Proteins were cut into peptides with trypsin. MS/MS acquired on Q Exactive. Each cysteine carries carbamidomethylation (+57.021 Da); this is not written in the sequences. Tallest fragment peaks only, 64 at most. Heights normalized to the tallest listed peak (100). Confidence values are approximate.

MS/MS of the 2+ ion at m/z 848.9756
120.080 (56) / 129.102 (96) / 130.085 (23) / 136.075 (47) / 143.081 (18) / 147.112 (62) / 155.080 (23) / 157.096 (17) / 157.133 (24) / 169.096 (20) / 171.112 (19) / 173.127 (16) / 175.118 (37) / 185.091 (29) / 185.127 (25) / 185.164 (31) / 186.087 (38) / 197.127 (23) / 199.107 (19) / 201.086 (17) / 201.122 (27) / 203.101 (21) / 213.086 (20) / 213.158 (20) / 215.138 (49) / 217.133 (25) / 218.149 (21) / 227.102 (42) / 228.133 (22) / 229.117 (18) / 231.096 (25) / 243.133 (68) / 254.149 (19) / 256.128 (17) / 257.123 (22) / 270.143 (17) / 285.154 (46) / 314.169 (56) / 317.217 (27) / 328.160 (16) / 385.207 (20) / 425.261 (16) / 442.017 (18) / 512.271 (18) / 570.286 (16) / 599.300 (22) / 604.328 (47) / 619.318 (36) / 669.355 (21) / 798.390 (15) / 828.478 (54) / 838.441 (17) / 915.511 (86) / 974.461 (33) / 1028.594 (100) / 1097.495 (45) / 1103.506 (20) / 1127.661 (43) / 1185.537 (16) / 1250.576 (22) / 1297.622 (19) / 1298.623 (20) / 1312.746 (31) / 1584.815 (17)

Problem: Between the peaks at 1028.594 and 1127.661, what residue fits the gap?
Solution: Gap: 99.067 | Match: valine (V) | Residue mass: 99.068

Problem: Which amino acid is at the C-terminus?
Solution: It is lysine (K).

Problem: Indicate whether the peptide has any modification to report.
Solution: No, nothing to report.

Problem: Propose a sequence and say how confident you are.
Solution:
- LEAAGQVISPDSLVVAK (secure)

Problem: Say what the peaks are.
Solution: 129.102 (y1-H2O), 130.085 (y1-NH3), 147.112 (y1), 201.122 (y2-NH3), 215.138 (a2), 218.149 (y2), 243.133 (b2), 257.123 (int AGQ), 285.154 (int GQV), 314.169 (b3), 317.217 (y3), 328.160 (int AAGQ), 385.207 (b4), 512.271 (int PDSLV), 570.286 (b6), 669.355 (b7), 828.478 (y8), 915.511 (y9), 1028.594 (y10), 1127.661 (y11), 1312.746 (y13)
Looks chimeric with: SNPFFEGVDYDHIR (2+), giving 175.118 (y1), 425.261 (y3), 974.461 (y8), 1103.506 (y9), 1250.576 (y10)